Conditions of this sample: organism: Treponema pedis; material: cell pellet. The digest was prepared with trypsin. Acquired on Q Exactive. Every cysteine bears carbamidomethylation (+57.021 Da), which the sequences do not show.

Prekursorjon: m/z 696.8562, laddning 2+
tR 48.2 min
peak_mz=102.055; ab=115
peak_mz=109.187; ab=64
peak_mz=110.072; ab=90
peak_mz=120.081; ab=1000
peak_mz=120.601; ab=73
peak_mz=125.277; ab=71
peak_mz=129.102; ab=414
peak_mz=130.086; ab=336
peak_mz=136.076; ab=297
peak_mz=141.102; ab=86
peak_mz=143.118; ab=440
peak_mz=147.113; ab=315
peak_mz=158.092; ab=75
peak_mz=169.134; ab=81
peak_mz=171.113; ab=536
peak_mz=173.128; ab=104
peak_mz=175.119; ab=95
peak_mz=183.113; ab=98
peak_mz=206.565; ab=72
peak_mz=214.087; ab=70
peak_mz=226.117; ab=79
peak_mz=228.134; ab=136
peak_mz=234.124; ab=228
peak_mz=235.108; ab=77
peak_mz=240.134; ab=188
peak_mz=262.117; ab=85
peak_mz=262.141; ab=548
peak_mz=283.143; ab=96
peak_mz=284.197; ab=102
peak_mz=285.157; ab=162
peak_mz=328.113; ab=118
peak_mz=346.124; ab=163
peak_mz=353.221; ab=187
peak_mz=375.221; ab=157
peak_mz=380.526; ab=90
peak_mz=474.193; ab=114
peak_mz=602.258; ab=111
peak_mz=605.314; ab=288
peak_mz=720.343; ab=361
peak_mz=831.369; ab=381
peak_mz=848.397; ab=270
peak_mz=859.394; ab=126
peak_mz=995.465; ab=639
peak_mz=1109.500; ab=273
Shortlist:
  LGLNFQDTEIDK, 99%
Mods: none; Formula: C61H97N15O22; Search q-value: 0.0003; Precursor neutral mass: 1391.698 Da
Ion assignments: 147.113 y1 +K, 262.141 y2 +D, 375.221 y3 +I, 605.314 y5 +TE, 720.343 y6 +D, 848.397 y7 +Q, 995.465 y8 +F, 1109.500 y9 +N, 171.113 b2 +LG, 284.197 b3 +L, 129.102 y1-H2O, 130.086 y1-NH3, 831.369 y7-NH3, 143.118 a2, 228.134 int(LN), 234.124 int(NF-CO), 262.117 int(NF), 285.157 int(GLN), 328.113 int(DTE-H2O), 346.124 int(DTE), 102.055 imm(E), 120.081 imm(F)